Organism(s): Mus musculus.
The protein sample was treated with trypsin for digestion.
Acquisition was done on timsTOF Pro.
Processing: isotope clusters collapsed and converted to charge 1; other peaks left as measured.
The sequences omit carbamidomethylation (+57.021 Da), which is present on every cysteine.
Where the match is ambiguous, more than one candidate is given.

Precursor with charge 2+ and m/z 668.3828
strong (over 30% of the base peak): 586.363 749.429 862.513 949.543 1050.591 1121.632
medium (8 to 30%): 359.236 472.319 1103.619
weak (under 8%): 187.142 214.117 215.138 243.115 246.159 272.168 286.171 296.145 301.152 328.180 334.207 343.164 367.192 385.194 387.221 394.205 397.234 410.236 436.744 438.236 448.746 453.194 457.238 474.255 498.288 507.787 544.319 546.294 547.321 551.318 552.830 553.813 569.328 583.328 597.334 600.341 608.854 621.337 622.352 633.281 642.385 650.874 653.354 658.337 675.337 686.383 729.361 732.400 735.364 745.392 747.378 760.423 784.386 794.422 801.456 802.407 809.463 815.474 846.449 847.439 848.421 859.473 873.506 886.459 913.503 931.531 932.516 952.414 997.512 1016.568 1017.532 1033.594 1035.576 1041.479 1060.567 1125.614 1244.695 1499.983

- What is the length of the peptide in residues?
  Peptide length = 12 residues.

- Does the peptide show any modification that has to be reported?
  No, none to report.

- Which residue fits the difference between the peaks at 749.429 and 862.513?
  Measured gap 113.084 versus residue mass 113.084: a match to leucine or isoleucine (L/I).

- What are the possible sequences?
  1) TLATSLYNLLAR - 99%

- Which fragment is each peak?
  246.159 -> y2, 359.236 -> y3, 472.319 -> y4, 586.363 -> y5, 749.429 -> y6, 862.513 -> y7, 949.543 -> y8, 1050.591 -> y9, 1121.632 -> y10, 215.138 -> b2, 286.171 -> b3, 387.221 -> b4, 474.255 -> b5, 931.531 -> y8-H2O, 932.516 -> y8-NH3, 1103.619 -> y10-H2O, 608.854 -> y11-H2O^2, 569.328 -> b6-H2O, 732.400 -> b7-H2O, 187.142 -> a2

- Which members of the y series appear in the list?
  y2, y3, y4, y5, y6, y7, y8, y9 and y10.

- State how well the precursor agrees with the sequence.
  Theory gives m/z 668.3852; the error is then -3.6 ppm.

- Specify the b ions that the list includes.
  b2, b3, b4 and b5.